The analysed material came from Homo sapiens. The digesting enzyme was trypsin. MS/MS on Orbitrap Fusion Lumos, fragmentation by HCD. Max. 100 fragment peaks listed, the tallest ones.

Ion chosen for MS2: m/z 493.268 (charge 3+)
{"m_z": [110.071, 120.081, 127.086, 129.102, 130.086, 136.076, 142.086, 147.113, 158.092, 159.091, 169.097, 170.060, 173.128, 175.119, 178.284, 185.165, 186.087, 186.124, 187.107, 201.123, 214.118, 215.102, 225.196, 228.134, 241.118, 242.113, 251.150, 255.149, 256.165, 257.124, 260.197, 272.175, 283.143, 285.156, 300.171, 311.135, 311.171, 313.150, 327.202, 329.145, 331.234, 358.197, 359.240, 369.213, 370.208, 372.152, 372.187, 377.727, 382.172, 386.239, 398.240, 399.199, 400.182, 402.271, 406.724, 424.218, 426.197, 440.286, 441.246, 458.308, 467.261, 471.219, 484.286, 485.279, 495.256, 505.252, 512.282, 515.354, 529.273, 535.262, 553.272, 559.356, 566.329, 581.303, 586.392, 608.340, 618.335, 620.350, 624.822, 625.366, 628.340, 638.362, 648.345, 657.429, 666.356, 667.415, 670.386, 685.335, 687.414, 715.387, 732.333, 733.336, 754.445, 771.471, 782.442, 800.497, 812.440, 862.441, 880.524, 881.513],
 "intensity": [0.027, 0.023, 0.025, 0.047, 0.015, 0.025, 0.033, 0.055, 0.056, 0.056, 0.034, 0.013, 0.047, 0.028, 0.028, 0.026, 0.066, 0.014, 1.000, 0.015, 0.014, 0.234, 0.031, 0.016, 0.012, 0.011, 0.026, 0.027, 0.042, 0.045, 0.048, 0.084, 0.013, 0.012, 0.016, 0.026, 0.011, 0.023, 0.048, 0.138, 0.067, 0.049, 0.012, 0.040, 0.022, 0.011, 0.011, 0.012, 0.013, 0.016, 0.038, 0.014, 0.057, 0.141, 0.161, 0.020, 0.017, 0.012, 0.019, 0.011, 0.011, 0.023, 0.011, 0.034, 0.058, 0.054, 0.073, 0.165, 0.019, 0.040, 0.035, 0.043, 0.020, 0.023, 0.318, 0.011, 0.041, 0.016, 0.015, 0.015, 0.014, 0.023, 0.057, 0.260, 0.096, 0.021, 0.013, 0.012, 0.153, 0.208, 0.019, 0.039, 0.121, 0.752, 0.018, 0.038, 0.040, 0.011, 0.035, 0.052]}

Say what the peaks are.
m/z 175.119: y1+
m/z 505.252: y4+
m/z 618.335: y5+
m/z 715.387: y6+
m/z 358.197: y6++
m/z 812.440: y7+
m/z 406.724: y7++
m/z 251.150: b2+
m/z 553.272: b6+
m/z 666.356: b7+
m/z 158.092: y1-NH3+
m/z 535.262: b6-H2O+
m/z 648.345: b7-H2O+
m/z 638.362: a7+
m/z 110.071: imm H
m/z 159.091: imm W

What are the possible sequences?
  LHGTGSLPPLGSWR [0.99]